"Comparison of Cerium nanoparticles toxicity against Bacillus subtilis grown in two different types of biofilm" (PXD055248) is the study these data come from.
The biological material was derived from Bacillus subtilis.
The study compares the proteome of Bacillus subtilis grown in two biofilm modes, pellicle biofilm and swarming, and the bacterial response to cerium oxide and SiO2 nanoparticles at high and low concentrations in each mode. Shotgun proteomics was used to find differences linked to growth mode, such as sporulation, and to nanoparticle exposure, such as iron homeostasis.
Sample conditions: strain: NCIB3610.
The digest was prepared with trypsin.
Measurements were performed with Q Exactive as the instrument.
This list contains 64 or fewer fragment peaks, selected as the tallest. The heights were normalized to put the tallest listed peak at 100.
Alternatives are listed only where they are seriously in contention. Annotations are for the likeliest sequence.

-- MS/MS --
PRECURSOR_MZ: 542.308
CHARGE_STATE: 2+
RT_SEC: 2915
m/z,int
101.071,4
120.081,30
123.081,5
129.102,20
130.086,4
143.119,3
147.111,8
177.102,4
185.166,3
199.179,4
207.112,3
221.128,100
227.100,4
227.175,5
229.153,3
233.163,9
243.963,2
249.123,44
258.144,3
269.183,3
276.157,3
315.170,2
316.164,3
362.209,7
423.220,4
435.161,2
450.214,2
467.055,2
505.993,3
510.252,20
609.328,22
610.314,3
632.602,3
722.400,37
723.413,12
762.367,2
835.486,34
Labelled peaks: 147.111: y1 +K, 276.157: y2 +E, 423.220: y3 +F, 510.252: y4 +S, 609.328: y5 +V, 722.400: y6 +I, 835.486: y7 +I, 249.123: b2 +TF, 362.209: b3 +I, 129.102: y1-H2O, 130.086: y1-NH3, 258.144: y2-H2O, 221.128: a2, 199.179: internal-II-CO, 227.175: internal-II, 120.081: imm(F)
Top candidate: TFIIVSFEK (prob. 0.99)
PTMs: none; Chemical formula: C53H82N10O14; Calculated mass: 1082.6012 Da; Matched intensity: 82%; Backbone bonds with an ion: 7 of 8; From protein: Phosphoenolpyruvate carboxykinase (ATP) (pckA, P54418); Residues: 174-182; Specificity: one end was not made by the enzyme